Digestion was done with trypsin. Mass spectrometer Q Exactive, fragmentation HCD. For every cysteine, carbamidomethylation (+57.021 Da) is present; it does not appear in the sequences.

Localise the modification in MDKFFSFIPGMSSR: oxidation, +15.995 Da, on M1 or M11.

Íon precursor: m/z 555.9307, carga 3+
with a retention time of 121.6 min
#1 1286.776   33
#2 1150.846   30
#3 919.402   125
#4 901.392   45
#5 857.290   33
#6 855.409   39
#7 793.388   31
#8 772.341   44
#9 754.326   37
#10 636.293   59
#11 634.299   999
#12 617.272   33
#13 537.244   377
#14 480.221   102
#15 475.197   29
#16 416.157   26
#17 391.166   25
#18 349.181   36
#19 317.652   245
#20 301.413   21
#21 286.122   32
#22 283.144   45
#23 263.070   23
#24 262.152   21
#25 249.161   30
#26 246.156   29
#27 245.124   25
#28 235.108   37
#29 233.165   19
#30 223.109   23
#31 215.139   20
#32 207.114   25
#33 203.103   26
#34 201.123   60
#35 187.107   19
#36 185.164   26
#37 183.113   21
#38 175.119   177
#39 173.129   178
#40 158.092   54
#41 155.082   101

So it is M1: M[Oxidation]DKFFSFIPGMSSR. ion(s): y6^2 at 317.652, y5 at 537.244 and y6 at 634.299 | fits: M1 | does not fit: M11.

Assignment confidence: confident, 99%
What each peak is: 155.082 int. PG, 158.092 y1-NH3, 175.119 y1, 207.114 int. FS-CO, 235.108 int. FS, 245.124 y2-NH3, 262.152 y2, 263.070 b2, 286.122 int. PGM, 317.652 y6^2, 349.181 y3, 391.166 b3, 480.221 y4, 537.244 y5, 617.272 y6-NH3, 634.299 y6, 754.326 b6-H2O, 772.341 b6, 855.409 b7-CH4SO, 901.392 b7-H2O, 919.402 b7